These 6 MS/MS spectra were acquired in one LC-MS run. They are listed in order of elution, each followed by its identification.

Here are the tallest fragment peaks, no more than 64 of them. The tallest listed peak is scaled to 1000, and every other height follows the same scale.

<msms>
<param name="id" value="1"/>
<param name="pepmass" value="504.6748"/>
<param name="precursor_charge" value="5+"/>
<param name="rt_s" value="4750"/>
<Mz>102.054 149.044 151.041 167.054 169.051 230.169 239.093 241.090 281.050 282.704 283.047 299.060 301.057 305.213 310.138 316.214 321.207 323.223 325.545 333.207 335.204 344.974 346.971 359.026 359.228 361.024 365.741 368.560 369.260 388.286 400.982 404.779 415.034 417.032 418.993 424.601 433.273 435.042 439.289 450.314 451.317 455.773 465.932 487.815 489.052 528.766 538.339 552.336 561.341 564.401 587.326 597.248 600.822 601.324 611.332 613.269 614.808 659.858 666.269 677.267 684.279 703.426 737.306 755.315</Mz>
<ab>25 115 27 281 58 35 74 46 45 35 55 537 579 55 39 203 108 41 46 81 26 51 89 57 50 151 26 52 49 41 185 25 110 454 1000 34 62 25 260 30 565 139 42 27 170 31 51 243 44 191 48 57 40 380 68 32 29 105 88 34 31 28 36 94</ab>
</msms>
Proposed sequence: (tmtpro)-K(tmtpro)AS(ph)PEPPDSAESALK(tmtpro) - very high
Monoisotopic mass: 2518.3502 Da; Bond coverage: 6 of 14; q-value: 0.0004; Residues the ladder does not order: S3-E5, P7-A13
Fragment matches: 451.317 -> y1; 601.324 -> b5^2; 439.289 -> b3-98^2; 552.336 -> b5-98^2; 564.401 -> y2; 659.858 -> y10^2; 611.332 -> y9^2; 597.248 -> int. PPDSAE; 305.213 -> intact tag; 369.260 -> b1^2; 310.138 -> int. PPD; 282.704 -> y2^2; 487.815 -> b4-98^2; 102.054 -> Imm-E; 404.779 -> b2^2

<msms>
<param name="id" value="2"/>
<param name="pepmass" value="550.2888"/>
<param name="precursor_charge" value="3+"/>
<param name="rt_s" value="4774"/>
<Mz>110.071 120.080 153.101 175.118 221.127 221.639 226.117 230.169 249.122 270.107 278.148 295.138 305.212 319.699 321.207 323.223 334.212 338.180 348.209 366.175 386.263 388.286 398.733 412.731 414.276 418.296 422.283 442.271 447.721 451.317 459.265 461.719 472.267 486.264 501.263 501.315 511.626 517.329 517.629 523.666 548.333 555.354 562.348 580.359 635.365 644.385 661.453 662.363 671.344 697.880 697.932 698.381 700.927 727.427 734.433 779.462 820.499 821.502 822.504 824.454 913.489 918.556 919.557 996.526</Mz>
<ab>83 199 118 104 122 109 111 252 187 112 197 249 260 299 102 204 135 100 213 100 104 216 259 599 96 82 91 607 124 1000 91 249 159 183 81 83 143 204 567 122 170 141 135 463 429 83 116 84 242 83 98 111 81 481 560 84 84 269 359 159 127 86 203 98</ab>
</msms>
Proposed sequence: (tmtpro)-HLT(ph)GEFEK(tmtpro) - very high
Monoisotopic mass: 1647.8519 Da; Bond coverage: 6 of 7; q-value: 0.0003; Residues the ladder does not order: G4-E5
Fragment matches: 451.317 -> y1; 442.271 -> b1; 412.731 -> b5-98^2; 517.629 -> parent-98^3; 727.427 -> y3; 580.359 -> y2; 319.699 -> b3-98^2; 305.212 -> intact tag; 461.719 -> b5^2; 348.209 -> b4-98^2; 120.080 -> Imm-F; 486.264 -> b6-98^2; 824.454 -> b5-98; 555.354 -> b2; 562.348 -> y2-18; 913.489 -> y5; 221.639 -> b1^2; 996.526 -> y6-98; 414.276 -> a1; 110.071 -> Imm-H

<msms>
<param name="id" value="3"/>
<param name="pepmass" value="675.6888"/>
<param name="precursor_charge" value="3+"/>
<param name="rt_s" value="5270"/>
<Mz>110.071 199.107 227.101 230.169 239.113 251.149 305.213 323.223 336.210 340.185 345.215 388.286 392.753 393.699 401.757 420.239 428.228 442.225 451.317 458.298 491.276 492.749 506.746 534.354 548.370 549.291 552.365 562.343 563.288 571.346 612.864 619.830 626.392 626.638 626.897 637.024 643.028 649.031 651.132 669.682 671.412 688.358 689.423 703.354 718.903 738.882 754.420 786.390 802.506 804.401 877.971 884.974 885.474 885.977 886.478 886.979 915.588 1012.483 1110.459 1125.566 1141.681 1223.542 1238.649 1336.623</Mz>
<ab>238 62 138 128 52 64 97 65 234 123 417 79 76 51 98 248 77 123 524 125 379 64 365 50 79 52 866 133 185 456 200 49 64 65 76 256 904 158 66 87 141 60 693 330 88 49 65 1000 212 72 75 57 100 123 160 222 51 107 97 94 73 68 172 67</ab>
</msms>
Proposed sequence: (tmtpro)-DAPDT(ph)PELLHTK(tmtpro) - very high
Monoisotopic mass: 2024.0477 Da; Bond coverage: 9 of 11; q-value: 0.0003; Residues the ladder does not order: P3-D4, P6-E7
Fragment matches: 786.390 -> b5-98; 643.028 -> parent-98^3; 552.365 -> y2; 689.423 -> y3; 451.317 -> y1; 571.346 -> y7^2; 345.215 -> y3^2; 491.276 -> b2; 703.354 -> b4; 420.239 -> b1; 110.071 -> Imm-H; 336.210 -> y3-18^2; 802.506 -> y4; 612.864 -> y8-98^2; 1238.649 -> b9-98; 671.412 -> y3-18; 227.101 -> int. PE; 562.343 -> y7-18^2; 458.298 -> y5^2; 340.185 -> int. PEL; 1012.483 -> b7-98; 401.757 -> y4^2; 305.213 -> intact tag; 1110.459 -> b7; 1125.566 -> b8-98; 718.903 -> y10-98^2; 669.682 -> parent-18^3; 392.753 -> y4-18^2; 1141.681 -> y7; 1223.542 -> b8; 1336.623 -> b9; 754.420 -> y11-98^2; 251.149 -> int. LH; 199.107 -> int. PE-28; 688.358 -> b10-98^2; 239.113 -> int. HT; 915.588 -> y5; 534.354 -> y2-18; 738.882 -> b11-98^2

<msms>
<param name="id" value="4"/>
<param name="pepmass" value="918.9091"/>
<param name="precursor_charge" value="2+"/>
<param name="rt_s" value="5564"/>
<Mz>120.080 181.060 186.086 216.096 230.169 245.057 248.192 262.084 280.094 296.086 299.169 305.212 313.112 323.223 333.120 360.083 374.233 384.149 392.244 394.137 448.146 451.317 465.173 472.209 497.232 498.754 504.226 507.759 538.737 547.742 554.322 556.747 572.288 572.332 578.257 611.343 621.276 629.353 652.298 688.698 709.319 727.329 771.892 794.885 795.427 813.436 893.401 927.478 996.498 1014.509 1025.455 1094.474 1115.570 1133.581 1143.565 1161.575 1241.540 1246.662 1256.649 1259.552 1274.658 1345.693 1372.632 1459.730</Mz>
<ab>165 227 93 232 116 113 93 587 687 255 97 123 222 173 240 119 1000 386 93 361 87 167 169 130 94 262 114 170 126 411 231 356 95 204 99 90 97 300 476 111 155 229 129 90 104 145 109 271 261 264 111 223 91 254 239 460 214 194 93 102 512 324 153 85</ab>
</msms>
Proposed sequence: (tmtpro)-S(ph)PTGPSNSFLANM(ox)GG - very high
Monoisotopic mass: 1835.8086 Da; Bond coverage: 7 of 14; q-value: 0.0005; Residues the ladder does not order: P2-G4, P5-N7, S8-F9, M13-G15
Fragment matches: 280.094 -> y3; 262.084 -> y3-18; 1274.658 -> b10-98; 652.298 -> b3-18; 1161.575 -> b9-98; 394.137 -> y4; 1345.693 -> b11-98; 629.353 -> b4-98; 927.478 -> b7-98; 1014.509 -> b8-98; 333.120 -> int. ANM(ox); 216.096 -> y3-64; 727.329 -> b4; 1094.474 -> b8-18; 1241.540 -> b9-18; 572.332 -> b3-98; 465.173 -> y5; 120.080 -> Imm-F; 709.319 -> b4-18; 1372.632 -> b10; 813.436 -> b6-98; 472.209 -> b1; 305.212 -> intact tag; 1025.455 -> b7; 893.401 -> b6-18; 1259.552 -> b9; 578.257 -> y6; 299.169 -> int. LAN; 186.086 -> int. AN; 448.146 -> y5-17; 1459.730 -> b12-98

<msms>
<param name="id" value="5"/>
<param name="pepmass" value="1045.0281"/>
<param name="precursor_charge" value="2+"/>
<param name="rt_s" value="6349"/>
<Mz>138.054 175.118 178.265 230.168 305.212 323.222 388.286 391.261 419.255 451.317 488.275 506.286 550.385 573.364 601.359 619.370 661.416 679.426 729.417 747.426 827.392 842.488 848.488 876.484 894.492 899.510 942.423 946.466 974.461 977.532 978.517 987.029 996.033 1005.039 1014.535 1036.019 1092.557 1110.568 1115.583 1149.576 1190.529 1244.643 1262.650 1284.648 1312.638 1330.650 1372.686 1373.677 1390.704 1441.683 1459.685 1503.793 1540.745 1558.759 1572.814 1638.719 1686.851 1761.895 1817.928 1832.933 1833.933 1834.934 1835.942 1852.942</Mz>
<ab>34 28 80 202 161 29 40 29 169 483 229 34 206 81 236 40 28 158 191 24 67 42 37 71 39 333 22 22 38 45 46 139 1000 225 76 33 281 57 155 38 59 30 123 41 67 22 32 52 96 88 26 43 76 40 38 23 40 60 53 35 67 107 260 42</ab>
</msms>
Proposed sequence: (tmtpro)-NS(ph)IQFTDGYEVK(tmtpro) - very high
Monoisotopic mass: 2088.0426 Da; Bond coverage: 11 of 11; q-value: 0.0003; Residues the ladder does not order: none
Fragment matches: 996.033 -> parent-98^2; 451.317 -> y1; 899.510 -> y5; 1092.557 -> b7-98; 601.359 -> b3-98; 488.275 -> b2-98; 550.385 -> y2; 729.417 -> b4-98; 419.255 -> b1; 305.212 -> intact tag; 679.426 -> y3; 1115.583 -> y7; 1262.650 -> y8; 1390.704 -> y9; 1441.683 -> b10-98; 1540.745 -> b11-98; 1014.535 -> y6; 876.484 -> b5-98; 1312.638 -> b9-98; 827.392 -> b4; 1190.529 -> b7; 1373.677 -> y9-17; 977.532 -> b6-98; 1503.793 -> y10; 842.488 -> y4; 974.461 -> b5; 1149.576 -> b8-98; 1572.814 -> y11-98; 1036.019 -> parent-18^2; 1372.686 -> y9-18; 1244.643 -> y8-18; 391.261 -> a1; 661.416 -> y3-18; 1638.719 -> b11; 946.466 -> a5

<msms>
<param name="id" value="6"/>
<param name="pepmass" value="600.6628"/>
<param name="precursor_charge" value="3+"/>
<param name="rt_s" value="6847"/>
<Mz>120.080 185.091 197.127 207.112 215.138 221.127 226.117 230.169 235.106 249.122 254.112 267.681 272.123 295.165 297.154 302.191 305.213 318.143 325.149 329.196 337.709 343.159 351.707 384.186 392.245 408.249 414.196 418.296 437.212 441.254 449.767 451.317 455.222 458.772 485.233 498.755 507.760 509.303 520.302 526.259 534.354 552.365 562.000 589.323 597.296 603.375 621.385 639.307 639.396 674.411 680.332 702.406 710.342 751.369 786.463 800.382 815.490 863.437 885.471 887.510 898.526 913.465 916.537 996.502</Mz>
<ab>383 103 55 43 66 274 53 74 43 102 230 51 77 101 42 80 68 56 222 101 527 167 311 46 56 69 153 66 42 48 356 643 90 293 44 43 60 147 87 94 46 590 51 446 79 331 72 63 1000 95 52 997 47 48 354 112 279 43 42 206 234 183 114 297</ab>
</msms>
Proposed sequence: (tmtpro)-SQS(ph)LLTFSTK(tmtpro) - very high
Monoisotopic mass: 1798.9727 Da; Bond coverage: 8 of 9; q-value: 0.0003; Residues the ladder does not order: S3-L4
Fragment matches: 639.396 -> y3; 702.406 -> b4-98; 451.317 -> y1; 552.365 -> y2; 589.323 -> b3-98; 120.080 -> Imm-F; 786.463 -> y4; 996.502 -> b6-18; 815.490 -> b5-98; 221.127 -> int. TF-28; 887.510 -> y5; 913.465 -> b5; 916.537 -> b6-98; 800.382 -> b4; 249.122 -> int. TF; 520.302 -> b2; 621.385 -> y3-18; 305.213 -> intact tag; 215.138 -> int. LT; 392.245 -> b1; 197.127 -> int. LT-18; 267.681 -> y2-18^2; 534.354 -> y2-18; 235.106 -> int. FS; 207.112 -> int. FS-28; 885.471 -> a5

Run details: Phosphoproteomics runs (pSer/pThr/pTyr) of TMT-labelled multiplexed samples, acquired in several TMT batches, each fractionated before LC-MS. TMT-labelled peptides enriched for phosphopeptides (pS/pT/pY), fractionated, analysed by LC-MS with a 180 min gradient. Experimental condition: fraction: 6. Proteolysis: trypsin. Fragmentation technique: HCD.